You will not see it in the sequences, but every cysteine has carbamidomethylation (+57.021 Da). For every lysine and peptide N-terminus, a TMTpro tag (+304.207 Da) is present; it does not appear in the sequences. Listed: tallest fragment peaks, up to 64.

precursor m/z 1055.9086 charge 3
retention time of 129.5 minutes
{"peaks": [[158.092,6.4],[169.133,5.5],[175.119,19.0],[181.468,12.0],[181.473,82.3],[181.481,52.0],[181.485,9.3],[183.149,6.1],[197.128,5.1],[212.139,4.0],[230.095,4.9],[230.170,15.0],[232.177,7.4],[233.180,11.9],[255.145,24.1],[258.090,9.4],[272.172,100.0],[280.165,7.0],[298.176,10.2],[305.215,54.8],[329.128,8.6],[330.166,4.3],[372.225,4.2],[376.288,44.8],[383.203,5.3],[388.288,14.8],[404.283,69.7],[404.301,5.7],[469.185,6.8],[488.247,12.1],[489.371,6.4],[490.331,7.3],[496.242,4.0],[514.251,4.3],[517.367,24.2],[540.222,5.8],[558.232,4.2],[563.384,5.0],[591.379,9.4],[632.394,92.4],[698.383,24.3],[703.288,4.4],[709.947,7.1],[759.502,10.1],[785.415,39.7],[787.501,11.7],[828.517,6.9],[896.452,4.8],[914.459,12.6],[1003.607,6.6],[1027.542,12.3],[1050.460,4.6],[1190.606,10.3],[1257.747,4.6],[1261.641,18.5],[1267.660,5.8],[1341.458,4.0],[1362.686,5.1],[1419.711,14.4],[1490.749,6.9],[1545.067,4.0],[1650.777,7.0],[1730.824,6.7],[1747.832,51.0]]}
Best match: VIDPVTGKPCAGTAYLESPLSEPR
How sure: confident
Could also be: n/a
Molecular formula: C128[13C]14H231N31[15N]4O43S
Error: +0.1 ppm
Intensity explained: 72%
Backbone bonds with an ion: 18 of 23
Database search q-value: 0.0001
Protein: Small ribosomal subunit protein uS17m (Mrps17, Q9CQE3)
Protein positions: 91-114
Organism: Mus musculus
Residues whose order the peaks leave open: P4-V5, T6-K8, P19-L20, S21-E22
Annotation: 175.119 y1, 272.172 y2, 488.247 y4, 698.383 y6, 785.415 y7, 914.459 y8, 1027.542 y9, 1190.606 y10, 1261.641 y11, 1362.686 y12, 1419.711 y13, 1490.749 y14, 1650.777 y15, 1747.832 y16, 1267.660 y21²⁺, 404.283 b1, 517.367 b2, 632.394 b3, 828.517 b5, 709.947 b8²⁺, 158.092 y1-NH3, 255.145 y2-NH3, 383.203 y3-H2O, 896.452 y8-H2O, 376.288 a1, 489.371 a2, 169.133 int PV-CO, 197.128 int PV, 230.095 int PC-CO, 258.090 int PC, 280.165 int PVT-H2O, 298.176 int PVT, 329.128 int PCA, 330.166 int LES, 490.331 int GK, 558.232 int PCAGTA, 591.379 int TGK, 787.501 int PVTGK, 305.215 intact tag

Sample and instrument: The study covers Homo sapiens and Mus musculus. The study tests whether the enzyme PCMT1 forms the C-terminal cyclic imide degron recognised by cereblon (CRBN), and how PCMT1 and CRBN regulate substrates such as GLUL and PPA1. The deposited runs are high-pH fractions of one TMT-multiplexed proteome of hippocampus from wild-type and Crbn knockout mice, with 4 mice per genotype. Conditions of this sample: run type: fraction series; material: hippocampus; tmt channels: wild type and Crbn knockout mice (4 each); fraction: 14. Proteins were cut into peptides with trypsin. Measured on Orbitrap Eclipse (HCD).